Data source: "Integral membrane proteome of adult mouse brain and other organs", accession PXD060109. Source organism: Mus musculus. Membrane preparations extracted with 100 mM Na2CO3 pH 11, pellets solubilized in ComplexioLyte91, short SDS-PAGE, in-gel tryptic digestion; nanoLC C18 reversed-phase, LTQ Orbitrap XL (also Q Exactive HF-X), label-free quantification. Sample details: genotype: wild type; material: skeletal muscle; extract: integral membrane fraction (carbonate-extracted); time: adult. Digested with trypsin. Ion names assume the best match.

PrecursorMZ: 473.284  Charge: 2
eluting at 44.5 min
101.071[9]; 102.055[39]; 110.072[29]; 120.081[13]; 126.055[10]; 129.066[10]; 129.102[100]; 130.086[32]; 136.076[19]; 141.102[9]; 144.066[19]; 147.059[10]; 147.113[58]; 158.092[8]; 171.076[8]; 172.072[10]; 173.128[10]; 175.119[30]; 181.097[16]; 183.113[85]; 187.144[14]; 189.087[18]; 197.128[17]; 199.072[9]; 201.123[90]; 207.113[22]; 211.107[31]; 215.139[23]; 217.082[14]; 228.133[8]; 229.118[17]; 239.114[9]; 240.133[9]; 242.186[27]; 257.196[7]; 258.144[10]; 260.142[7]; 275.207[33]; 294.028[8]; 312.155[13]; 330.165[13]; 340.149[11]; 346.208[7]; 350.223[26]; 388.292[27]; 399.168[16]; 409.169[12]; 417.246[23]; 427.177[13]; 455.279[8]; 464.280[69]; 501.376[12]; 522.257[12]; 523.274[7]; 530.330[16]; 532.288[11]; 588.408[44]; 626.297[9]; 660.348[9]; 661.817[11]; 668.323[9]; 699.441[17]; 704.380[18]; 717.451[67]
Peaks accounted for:
y1 +K	147.11
y2 +K	275.21
y3 +L	388.29
y4 +I	501.38
y5 +S	588.41
y6 +E	717.45
b2 +EV	229.12
y1-H2O	129.10
y1-NH3	130.09
y2-H2O	257.20
y6-H2O	699.44
y6-H2O++	350.22
b2-H2O	211.11
b3-H2O	340.15
a1	102.06
a2	201.12
a3	330.17
precursor-H2O++	464.28
ES-CO internal	189.09
ES-H2O internal	199.07
ES internal	217.08
LK internal	242.19
Suggested sequence: EVESILKK
Probability: 99%
Theoretical neutral mass: 944.5542 Da
Explained intensity: 55%
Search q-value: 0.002
Precursor neutral mass: 944.553 Da
Stretches of unproven order: E1-V2